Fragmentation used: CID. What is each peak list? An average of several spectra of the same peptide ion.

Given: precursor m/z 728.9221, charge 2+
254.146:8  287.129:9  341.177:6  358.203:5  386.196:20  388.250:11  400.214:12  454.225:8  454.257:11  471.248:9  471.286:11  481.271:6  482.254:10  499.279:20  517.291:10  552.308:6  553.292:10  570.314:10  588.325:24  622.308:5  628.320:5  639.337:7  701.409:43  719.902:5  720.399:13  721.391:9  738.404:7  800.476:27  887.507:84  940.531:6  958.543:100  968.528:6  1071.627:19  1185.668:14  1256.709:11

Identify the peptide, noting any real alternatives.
{"VTANLASVIAEAGIK": "very high, 99%"}

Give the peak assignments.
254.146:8[b3-H2O]  287.129:9[int(TAN)]  341.177:6[?]  358.203:5[a4]  386.196:20[b4]  388.250:11[y4]  400.214:12[int(TANL)]  454.225:8[?]  454.257:11[?]  471.248:9[?]  471.286:11[a5]  481.271:6[b5-H2O]  482.254:10[b5-NH3]  499.279:20[b5]  517.291:10[y5]  552.308:6[b6-H2O]  553.292:10[b6-NH3]  570.314:10[b6]  588.325:24[y6]  622.308:5[?]  628.320:5[?]  639.337:7[b7-H2O]  701.409:43[y7]  719.902:5[p-H2O++]  720.399:13[p-NH3++]  721.391:9[?]  738.404:7[b8-H2O]  800.476:27[y8]  887.507:84[y9]  940.531:6[b10]  958.543:100[y10]  968.528:6[?]  1071.627:19[y11]  1185.668:14[y12]  1256.709:11[y13]